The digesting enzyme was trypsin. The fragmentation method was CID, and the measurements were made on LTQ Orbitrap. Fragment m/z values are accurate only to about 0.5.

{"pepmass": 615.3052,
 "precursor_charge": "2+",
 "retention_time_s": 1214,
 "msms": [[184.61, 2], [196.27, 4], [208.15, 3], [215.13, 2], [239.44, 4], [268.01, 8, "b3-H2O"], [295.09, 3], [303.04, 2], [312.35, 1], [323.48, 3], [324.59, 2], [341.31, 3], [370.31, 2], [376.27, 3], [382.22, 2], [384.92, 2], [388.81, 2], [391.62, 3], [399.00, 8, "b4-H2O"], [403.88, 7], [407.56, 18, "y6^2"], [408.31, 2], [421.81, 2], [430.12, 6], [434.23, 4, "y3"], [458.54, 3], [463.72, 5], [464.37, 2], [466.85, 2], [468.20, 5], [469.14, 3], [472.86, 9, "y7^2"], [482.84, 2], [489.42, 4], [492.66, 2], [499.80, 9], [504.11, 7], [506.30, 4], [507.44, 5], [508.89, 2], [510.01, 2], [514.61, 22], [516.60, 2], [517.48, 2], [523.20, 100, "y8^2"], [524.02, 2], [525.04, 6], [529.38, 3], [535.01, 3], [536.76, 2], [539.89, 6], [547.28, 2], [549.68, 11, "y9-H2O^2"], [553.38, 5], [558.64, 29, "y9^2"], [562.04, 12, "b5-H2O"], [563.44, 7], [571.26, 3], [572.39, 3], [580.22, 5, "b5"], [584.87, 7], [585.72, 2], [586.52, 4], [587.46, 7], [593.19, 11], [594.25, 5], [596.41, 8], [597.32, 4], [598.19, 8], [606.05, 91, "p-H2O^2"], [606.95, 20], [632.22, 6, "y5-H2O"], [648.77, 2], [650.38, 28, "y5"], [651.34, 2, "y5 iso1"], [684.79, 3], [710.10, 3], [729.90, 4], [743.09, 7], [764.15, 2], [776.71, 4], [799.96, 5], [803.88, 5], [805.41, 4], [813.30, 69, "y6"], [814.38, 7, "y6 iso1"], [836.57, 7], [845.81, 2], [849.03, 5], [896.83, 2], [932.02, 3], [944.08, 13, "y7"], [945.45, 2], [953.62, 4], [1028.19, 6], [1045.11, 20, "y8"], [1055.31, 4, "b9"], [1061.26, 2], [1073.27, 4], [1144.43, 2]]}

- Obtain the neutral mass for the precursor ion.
  Result 1228.596 Da; calc: (m/z − 1.00728) × 2.

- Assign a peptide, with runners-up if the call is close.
  LATMYSEMKR
Conf.: 99%

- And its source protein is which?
  Adenylosuccinate lyase (C8U37_11340, A0A2T5IIG7), residues 154 to 163.